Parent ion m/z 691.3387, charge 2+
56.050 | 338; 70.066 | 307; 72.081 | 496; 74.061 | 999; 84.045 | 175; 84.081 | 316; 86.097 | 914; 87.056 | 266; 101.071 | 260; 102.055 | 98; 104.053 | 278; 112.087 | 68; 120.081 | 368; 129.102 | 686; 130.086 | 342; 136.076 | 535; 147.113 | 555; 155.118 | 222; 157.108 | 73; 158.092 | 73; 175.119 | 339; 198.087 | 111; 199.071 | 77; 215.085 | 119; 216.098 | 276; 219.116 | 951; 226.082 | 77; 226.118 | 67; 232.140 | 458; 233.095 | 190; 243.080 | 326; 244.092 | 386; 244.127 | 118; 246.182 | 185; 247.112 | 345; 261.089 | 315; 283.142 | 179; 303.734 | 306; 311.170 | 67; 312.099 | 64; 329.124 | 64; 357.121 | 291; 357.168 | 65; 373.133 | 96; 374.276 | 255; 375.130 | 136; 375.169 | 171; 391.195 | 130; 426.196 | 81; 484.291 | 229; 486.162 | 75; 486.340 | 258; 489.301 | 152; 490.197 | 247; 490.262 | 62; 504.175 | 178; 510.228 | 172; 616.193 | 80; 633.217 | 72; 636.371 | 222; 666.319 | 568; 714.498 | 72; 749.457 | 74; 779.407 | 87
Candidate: M[Oxidation]VQDLIGVYDGR, probability 90%
Formula: C59H96N16O20S | Error: -5.7 ppm | Matched intensity: 39% | Bonds covered: 8 of 11 | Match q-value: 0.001 | From protein: Neutral endopeptidase O (FTRO_0070370, A0A3F3H2L5) | Position in protein: 341-352
Peak labels: y1 = 175.119; y2 = 232.140; y4 = 510.228; y6 = 666.319; y7 = 779.407; b2 = 247.112; b3 = 375.169; b4 = 490.197; y1-H2O = 157.108; y1-NH3 = 158.092; b3-CH4SO = 311.170; b4-CH4SO = 426.196; a2 = 219.116; imm(V) = 72.081; imm(Q-NH3) = 84.045; imm(L/I) = 86.097; imm(Q) = 101.071; imm(M) = 104.053; imm(R-NH3) = 112.087; imm(Y) = 136.076

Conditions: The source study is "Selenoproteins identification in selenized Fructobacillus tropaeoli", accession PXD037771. Sample source (organism): Fructobacillus tropaeoli. Conditions of this sample: strain: CRL 2034; material: cell-free extract; medium: MRSf; time: 24 h growth; extract: size-exclusion chromatography selenium peak fraction, trypsin digest. The protein sample was treated with trypsin for digestion. Setup: Q Exactive HF, HCD.